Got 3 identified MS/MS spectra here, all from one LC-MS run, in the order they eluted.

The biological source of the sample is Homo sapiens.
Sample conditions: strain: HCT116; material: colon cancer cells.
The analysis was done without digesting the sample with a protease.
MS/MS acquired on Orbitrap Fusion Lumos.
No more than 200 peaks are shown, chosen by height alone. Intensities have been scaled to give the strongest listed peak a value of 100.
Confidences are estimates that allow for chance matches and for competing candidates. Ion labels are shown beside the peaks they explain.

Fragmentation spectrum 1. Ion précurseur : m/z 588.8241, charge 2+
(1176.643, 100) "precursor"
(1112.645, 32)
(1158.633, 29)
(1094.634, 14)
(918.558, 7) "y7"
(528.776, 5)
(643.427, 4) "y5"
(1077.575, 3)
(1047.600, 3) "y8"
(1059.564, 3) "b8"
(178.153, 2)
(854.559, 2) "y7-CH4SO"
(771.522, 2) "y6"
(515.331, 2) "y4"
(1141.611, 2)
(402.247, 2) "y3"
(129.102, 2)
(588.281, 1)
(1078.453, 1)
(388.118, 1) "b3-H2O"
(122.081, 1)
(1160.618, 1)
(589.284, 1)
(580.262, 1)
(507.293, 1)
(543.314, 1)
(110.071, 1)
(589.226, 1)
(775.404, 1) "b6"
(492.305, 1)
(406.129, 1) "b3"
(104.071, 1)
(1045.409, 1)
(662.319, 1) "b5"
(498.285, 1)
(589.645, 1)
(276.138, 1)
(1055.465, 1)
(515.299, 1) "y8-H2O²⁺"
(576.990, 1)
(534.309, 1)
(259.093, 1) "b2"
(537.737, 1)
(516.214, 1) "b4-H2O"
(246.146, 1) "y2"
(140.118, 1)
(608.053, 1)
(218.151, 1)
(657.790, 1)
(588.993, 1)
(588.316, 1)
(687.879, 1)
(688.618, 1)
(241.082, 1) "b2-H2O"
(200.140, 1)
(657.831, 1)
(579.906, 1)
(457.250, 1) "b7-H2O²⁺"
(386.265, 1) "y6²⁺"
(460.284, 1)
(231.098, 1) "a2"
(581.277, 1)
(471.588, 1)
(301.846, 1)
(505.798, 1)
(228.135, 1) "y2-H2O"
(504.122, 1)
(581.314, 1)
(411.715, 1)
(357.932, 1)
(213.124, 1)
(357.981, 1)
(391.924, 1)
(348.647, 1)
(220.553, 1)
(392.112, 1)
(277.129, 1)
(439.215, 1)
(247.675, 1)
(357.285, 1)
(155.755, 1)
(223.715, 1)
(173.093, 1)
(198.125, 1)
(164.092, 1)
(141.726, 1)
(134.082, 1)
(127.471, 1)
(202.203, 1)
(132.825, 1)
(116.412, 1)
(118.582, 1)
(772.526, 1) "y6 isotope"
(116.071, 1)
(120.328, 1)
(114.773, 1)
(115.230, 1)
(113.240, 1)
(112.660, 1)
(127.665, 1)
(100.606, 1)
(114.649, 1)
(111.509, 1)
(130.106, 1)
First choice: EEM[Oxidation]KKIRQV
Chance of being right: 90%
Not ruled out: nothing close
Matched intensity: 54%
Protein's organism: Homo sapiens
Order taken from the database: none

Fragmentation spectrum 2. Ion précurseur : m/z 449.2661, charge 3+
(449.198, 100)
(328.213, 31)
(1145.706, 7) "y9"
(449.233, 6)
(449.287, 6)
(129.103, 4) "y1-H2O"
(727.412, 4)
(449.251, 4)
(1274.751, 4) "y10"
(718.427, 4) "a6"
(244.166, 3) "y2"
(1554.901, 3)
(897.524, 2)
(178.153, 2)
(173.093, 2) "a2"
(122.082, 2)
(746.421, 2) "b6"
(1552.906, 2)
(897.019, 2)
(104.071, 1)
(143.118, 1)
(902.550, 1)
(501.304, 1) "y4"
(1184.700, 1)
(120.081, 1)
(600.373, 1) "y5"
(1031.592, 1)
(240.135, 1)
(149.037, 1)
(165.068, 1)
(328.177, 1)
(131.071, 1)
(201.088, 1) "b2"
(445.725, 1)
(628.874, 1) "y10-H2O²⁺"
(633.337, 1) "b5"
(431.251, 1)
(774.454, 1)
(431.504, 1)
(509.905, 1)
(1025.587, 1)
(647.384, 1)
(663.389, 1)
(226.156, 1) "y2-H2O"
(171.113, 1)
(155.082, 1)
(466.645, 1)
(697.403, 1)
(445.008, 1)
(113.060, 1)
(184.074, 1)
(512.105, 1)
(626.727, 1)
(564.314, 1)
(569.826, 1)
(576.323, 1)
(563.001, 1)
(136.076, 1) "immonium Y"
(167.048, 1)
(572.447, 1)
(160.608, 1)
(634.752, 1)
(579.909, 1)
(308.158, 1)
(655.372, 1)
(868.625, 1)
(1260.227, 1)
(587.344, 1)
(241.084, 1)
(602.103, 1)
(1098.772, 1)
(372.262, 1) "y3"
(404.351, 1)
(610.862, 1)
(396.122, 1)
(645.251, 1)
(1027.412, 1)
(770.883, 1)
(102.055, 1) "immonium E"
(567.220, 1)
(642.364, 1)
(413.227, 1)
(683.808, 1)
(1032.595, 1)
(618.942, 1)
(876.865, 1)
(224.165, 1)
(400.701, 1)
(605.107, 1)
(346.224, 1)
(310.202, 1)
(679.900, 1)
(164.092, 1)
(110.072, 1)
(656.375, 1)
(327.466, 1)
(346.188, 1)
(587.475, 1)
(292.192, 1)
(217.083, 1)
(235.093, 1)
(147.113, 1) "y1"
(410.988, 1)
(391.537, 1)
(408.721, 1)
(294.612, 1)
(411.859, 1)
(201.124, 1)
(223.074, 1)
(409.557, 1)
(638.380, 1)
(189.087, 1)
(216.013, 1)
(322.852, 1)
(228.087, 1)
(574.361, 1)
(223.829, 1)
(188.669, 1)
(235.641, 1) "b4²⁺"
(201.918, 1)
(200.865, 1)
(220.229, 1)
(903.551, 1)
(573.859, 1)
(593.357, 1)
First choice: AEIRYLVEKPK
Chance of being right: 99%
Not ruled out: nothing close
Matched intensity: 13%
Protein's organism: Homo sapiens
Order taken from the database: I3-R4

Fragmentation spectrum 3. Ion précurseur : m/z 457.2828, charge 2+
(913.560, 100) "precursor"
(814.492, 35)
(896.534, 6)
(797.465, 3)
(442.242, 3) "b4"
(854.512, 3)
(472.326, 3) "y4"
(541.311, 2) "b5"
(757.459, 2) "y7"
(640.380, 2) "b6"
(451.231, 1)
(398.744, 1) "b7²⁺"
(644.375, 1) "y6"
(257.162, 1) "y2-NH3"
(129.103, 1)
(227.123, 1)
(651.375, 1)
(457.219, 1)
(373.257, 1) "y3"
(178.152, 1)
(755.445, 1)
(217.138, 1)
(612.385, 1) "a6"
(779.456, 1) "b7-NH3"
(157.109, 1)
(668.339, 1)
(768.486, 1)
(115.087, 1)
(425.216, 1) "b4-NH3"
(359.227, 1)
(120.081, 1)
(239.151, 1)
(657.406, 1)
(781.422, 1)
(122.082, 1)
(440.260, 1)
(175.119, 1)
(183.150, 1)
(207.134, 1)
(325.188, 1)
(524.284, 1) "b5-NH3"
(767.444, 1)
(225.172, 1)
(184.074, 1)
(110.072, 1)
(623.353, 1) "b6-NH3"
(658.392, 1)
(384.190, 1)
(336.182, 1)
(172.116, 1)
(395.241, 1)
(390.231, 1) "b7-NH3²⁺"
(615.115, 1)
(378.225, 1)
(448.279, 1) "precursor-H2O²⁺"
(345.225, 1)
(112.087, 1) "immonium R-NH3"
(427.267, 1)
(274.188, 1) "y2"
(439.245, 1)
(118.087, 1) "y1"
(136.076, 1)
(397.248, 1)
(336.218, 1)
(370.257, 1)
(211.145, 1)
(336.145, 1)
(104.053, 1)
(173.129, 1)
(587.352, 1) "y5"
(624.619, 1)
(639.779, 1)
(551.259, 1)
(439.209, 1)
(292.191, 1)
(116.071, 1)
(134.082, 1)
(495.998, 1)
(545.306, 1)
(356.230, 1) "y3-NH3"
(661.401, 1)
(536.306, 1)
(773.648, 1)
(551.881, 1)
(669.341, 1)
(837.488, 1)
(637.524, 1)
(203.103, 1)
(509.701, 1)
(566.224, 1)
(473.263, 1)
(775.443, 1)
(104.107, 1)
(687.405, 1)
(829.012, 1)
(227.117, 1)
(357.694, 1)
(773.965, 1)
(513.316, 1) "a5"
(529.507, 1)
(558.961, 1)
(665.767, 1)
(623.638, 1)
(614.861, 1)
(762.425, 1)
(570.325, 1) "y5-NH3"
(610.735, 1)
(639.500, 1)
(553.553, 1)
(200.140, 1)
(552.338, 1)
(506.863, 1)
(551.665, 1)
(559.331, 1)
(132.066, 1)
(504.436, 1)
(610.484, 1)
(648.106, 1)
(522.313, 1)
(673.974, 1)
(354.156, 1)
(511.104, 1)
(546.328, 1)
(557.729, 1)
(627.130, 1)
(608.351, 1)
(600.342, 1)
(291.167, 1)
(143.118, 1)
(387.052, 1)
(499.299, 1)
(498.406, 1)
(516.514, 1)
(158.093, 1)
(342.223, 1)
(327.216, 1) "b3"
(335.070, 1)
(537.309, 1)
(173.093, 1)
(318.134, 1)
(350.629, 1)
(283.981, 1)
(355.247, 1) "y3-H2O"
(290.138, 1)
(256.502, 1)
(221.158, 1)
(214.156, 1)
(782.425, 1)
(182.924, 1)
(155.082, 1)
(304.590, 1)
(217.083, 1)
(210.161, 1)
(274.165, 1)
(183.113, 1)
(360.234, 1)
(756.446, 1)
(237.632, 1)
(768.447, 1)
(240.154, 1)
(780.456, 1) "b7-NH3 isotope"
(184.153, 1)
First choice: RLGDVVRV
Chance of being right: 90%
Not ruled out: nothing close
Matched intensity: 63%
Protein's organism: Homo sapiens
Order taken from the database: none